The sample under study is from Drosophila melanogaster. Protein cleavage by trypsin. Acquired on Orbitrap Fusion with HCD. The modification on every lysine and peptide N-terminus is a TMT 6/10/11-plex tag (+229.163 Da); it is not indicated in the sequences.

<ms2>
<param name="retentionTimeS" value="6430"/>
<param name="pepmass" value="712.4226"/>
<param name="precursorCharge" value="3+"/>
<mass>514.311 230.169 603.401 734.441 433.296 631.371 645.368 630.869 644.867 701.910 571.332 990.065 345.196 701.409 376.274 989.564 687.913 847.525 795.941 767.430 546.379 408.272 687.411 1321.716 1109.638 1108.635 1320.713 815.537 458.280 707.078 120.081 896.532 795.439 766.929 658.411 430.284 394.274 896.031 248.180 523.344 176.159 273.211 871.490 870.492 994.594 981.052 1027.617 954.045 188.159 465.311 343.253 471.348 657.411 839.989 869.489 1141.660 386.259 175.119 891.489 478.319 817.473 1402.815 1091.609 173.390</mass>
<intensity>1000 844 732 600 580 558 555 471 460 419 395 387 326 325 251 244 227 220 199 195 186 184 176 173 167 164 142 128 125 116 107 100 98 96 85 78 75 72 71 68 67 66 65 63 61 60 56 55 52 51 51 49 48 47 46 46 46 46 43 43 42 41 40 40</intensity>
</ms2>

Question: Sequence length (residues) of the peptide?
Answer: 13 amino acid residues.

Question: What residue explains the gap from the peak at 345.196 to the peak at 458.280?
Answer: The spacing comes out at 113.084. That corresponds to leucine or isoleucine (L/I), residue mass 113.084.

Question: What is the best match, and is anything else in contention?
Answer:
* DIKPDNFLMGLGK: 0.99

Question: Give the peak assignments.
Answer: [(514.311, "b5^2"), (230.169, "intact tag"), (603.401, "y4"), (734.441, "y5"), (433.296, "y2"), (645.368, "b7^2 isotope"), (644.867, "b7^2"), (701.910, "b8^2 isotope"), (571.332, "b6^2"), (345.196, "b1"), (701.409, "b8^2"), (376.274, "y1"), (847.525, "y6"), (546.379, "y3"), (408.272, "b3^2"), (1321.716, "y10 isotope"), (1109.638, "y8 isotope"), (1108.635, "y8"), (1320.713, "y10"), (815.537, "b3"), (458.280, "b2"), (120.081, "immonium F"), (896.532, "y12^2 isotope"), (795.439, "b10^2"), (766.929, "b9^2"), (430.284, "a2"), (896.031, "y12^2"), (871.490, "b12-H2O^2"), (994.594, "y7"), (1027.617, "b5"), (471.348, "IK internal"), (1141.660, "b6"), (1091.609, "y8-NH3")]

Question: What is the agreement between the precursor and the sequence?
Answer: Taking 712.4216 as the calculated m/z, the error equals +1.4 ppm.

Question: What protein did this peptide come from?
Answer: Discs overgrown protein kinase (dco, O76324), residues 128 to 140.